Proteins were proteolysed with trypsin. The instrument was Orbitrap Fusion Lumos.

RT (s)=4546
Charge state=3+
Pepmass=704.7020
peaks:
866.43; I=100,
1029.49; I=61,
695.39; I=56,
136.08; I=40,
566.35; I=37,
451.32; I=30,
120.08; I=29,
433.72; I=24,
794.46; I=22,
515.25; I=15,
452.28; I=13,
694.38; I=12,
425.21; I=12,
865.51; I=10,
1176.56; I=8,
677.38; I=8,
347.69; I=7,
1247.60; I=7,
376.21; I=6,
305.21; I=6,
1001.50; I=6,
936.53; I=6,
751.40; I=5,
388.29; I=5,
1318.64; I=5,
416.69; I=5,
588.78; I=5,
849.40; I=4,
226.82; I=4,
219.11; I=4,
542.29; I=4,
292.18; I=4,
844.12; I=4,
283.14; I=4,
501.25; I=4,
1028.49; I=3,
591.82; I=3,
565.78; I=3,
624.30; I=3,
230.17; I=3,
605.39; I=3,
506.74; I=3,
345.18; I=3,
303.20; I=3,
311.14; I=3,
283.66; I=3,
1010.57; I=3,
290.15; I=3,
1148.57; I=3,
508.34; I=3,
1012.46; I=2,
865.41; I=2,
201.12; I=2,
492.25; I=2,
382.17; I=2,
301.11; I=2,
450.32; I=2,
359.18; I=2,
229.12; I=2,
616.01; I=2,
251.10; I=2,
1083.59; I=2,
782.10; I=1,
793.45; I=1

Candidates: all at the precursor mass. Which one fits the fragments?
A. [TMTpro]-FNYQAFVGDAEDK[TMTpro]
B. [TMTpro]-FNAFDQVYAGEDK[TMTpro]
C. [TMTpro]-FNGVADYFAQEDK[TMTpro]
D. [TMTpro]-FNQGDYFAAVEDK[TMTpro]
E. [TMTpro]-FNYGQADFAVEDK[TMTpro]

The answer is D.

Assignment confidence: 99%
Peaks accounted for: 451.32 [y1] | 566.35 [y2] | 695.39 [y3] | 794.46 [y4] | 936.53 [y6] | 452.28 [b1] | 694.38 [b3] | 751.40 [b4] | 866.43 [b5] | 1029.49 [b6] | 1176.56 [b7] | 1247.60 [b8] | 1318.64 [b9] | 677.38 [y3-H2O] | 849.40 [b5-NH3] | 1012.46 [b6-NH3] | 1001.50 [a6] | 1148.57 [a7] | 201.12 [internal VE-CO] | 219.11 [internal FA] | 229.12 [internal VE] | 283.14 [internal YF-CO] | 290.15 [internal FAA] | 301.11 [internal QGD] | 311.14 [internal YF] | 382.17 [internal YFA] | 120.08 [immonium F] | 136.08 [immonium Y] | 305.21 [cleaved tag]